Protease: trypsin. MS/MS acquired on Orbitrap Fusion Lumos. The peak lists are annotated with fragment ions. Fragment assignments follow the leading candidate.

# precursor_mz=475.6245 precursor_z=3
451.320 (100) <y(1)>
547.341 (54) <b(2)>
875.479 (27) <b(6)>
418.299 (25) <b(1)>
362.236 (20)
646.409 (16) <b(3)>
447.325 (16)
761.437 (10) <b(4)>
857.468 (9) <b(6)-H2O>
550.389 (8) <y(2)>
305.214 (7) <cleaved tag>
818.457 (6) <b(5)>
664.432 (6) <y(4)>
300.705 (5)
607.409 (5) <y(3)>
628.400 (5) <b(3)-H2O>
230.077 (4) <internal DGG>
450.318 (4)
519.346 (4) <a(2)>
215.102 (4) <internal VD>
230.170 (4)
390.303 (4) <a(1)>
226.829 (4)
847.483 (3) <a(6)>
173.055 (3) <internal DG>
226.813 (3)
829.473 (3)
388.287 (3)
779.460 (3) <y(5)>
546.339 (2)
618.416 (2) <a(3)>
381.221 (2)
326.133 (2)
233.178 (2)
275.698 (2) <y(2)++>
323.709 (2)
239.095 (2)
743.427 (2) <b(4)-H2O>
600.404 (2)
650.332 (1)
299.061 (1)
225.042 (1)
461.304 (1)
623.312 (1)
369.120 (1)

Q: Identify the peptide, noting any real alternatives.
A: [+304.2071]-LEVDGGVK[+304.2071] (prob. 0.99)

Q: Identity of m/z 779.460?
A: Ion: y(5). m/z: 779.460. Corresponds to the last 5 residues (DGGVK), charge 1+.

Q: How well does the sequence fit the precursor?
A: Referenced to the computed m/z of 475.6250, the error is -1.1 ppm.

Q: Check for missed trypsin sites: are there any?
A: No missed cleavages.

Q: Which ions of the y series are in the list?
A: y1, y2, y3, y4 and y5.